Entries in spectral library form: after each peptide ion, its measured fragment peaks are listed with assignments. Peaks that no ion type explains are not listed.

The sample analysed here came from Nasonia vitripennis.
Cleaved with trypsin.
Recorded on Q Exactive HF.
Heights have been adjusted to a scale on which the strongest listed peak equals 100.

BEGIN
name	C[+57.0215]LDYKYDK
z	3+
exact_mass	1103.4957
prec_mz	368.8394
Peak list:
84.081 : 51 (K-17 immonium)
86.097 : 97 (L/I immonium)
129.102 : 87 (y1-18)
130.086 : 26 (y1-17)
133.043 : 13 (a1)
136.076 : 100 (Y immonium)
147.112 : 37 (y1)
246.127 : 32 (a2)
262.138 : 12 (y2)
274.121 : 8 (b2)
277.154 : 12 (y4(2+))
358.684 : 22 (y5(2+))
371.136 : 5 (b3-18)
389.147 : 17 (b3)
407.191 : 7 (y3-18)
416.197 : 14 (y6(2+))
425.202 : 32 (y3)
END
Est. probability: 99%

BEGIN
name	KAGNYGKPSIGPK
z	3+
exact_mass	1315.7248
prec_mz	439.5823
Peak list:
120.081 : 9 (b3-18(2+))
129.102 : 100 (y1-18)
130.086 : 15 (y1-17)
136.076 : 20 (Y immonium)
147.113 : 21 (y1)
243.109 : 5 (int. AGN)
244.165 : 5 (y2)
299.681 : 21 (y6(2+))
301.186 : 13 (y3)
354.178 : 7 (b4-17)
414.269 : 4 (y4)
433.905 : 3 (p-17(3+))
501.301 : 7 (y5)
517.240 : 3 (b5-17)
559.302 : 8 (y11(2+))
574.258 : 8 (b6-17)
591.281 : 8 (b6)
594.821 : 23 (y12(2+))
598.354 : 62 (y6)
719.377 : 3 (b7)
783.468 : 10 (y8)
END
Est. probability: 99%

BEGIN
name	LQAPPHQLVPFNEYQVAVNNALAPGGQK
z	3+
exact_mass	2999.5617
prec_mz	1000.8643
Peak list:
228.134 : 4 (int. QV)
242.149 : 9 (b2)
292.128 : 3 (int. YQ)
313.185 : 3 (b3)
340.161 : 4 (int. PGGQ)
359.168 : 7 (int. PFN)
486.266 : 100 (y5)
488.210 : 13 (int. PFNE)
557.303 : 35 (y6)
644.349 : 4 (b6)
651.272 : 8 (int. PFNEY)
670.377 : 11 (y7)
672.381 : 25 (int. PPHQLV)
736.388 : 4 (b13(2+))
741.420 : 10 (y8)
779.332 : 9 (int. PFNEYQ)
855.458 : 9 (y9)
881.939 : 8 (b15(2+))
882.448 : 9 (b15(2+) isotope)
885.486 : 8 (b8)
931.468 : 4 (b16(2+))
931.973 : 7 (b16(2+) isotope)
952.487 : 4 (y10-17)
969.510 : 32 (y10)
984.559 : 63 (b9)
1068.580 : 24 (y11)
1122.581 : 4 (y12-17)
1139.615 : 34 (y12)
1238.669 : 13 (y13)
1366.751 : 7 (y14)
1471.747 : 4 (b13)
1634.818 : 3 (b14)
END
Est. probability: 99%

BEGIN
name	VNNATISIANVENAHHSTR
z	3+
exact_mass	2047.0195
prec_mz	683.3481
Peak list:
173.128 : 7 (int. IS-28)
175.118 : 26 (y1)
197.091 : 19 (b2-17)
201.123 : 22 (int. IS)
214.118 : 57 (b2)
229.092 : 16 (int. NN)
244.091 : 7 (int. EN)
300.127 : 11 (int. NNA)
311.134 : 13 (b3-17)
328.160 : 30 (b3)
363.197 : 32 (y3)
399.196 : 13 (b4)
482.233 : 13 (b5-18)
582.774 : 15 (y10(2+))
618.296 : 46 (y11(2+))
619.308 : 8 (y5-18)
637.316 : 30 (y5)
674.841 : 39 (y12(2+))
708.348 : 17 (y6)
709.839 : 7 (y13-17(2+))
710.342 : 8 (y13-17(2+) isotope)
718.355 : 100 (y13(2+))
774.896 : 45 (b15(2+))
822.396 : 28 (y7)
825.419 : 47 (y15(2+))
860.938 : 22 (y16(2+))
909.460 : 12 (y17-17(2+))
917.956 : 16 (y17(2+))
951.440 : 55 (y8)
1050.501 : 11 (y9)
1051.496 : 13 (y9 isotope)
1164.551 : 32 (y10)
1235.581 : 51 (y11)
1435.694 : 22 (y13)
END
Est. probability: 99%

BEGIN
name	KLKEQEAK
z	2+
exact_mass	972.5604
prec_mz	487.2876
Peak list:
84.082 : 56 (K-17 immonium)
86.097 : 4 (L/I immonium)
101.108 : 6 (a1)
129.103 : 100 (y1-18)
130.087 : 11 (y1-17)
147.113 : 21 (y1)
200.139 : 4 (y2-18)
218.150 : 28 (y2)
224.177 : 2 (b2-18)
225.161 : 3 (b2-17)
242.187 : 10 (b2)
347.196 : 1 (y3)
366.700 : 4 (y6(2+))
370.282 : 2 (b3)
423.243 : 3 (y7(2+))
457.242 : 1 (y4-18)
475.254 : 4 (y4)
478.282 : 7 (p-18(2+))
478.777 : 23 (p-17(2+))
481.312 : 2 (b4-18)
586.284 : 4 (y5-18)
604.293 : 10 (y5)
610.354 : 1 (b5-17)
714.376 : 2 (y6-18)
732.390 : 32 (y6)
739.402 : 4 (b6-17)
756.423 : 9 (b6)
827.466 : 8 (b7)
845.473 : 22 (y7)
END
Est. probability: 99%

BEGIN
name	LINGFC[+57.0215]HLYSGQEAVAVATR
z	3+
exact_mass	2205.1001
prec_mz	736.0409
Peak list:
171.112 : 4 (int. AV)
175.119 : 15 (y1)
186.087 : 7 (int. GQ)
199.180 : 100 (a2)
227.175 : 29 (b2)
228.133 : 4 (int. IN)
251.149 : 5 (int. HL)
273.119 : 6 (int. SGQ)
276.165 : 6 (y2)
298.097 : 6 (int. C[+57.0215]H)
319.139 : 6 (int. NGF)
330.176 : 4 (y3-17)
341.216 : 7 (b3)
347.202 : 25 (y3)
446.271 : 37 (y4)
463.754 : 5 (y9-18(2+))
517.308 : 91 (y5)
616.375 : 61 (y6)
687.414 : 58 (y7)
751.380 : 7 (y14(2+))
760.348 : 7 (b13(2+))
798.435 : 4 (y8-18)
816.456 : 39 (y8)
842.400 : 7 (b7)
927.479 : 5 (y9-17)
933.447 : 8 (y17(2+))
933.949 : 10 (y17(2+) isotope)
944.506 : 5 (y9)
955.474 : 10 (b8)
981.961 : 16 (y18-17(2+))
990.471 : 46 (y18(2+))
1001.536 : 15 (y10)
1047.010 : 6 (y19(2+))
1088.564 : 33 (y11)
1118.545 : 12 (b9)
1234.596 : 6 (y12-17)
1251.630 : 35 (y12)
1262.589 : 7 (b11)
1364.720 : 12 (y13)
1390.641 : 5 (b12)
END
Est. probability: 99%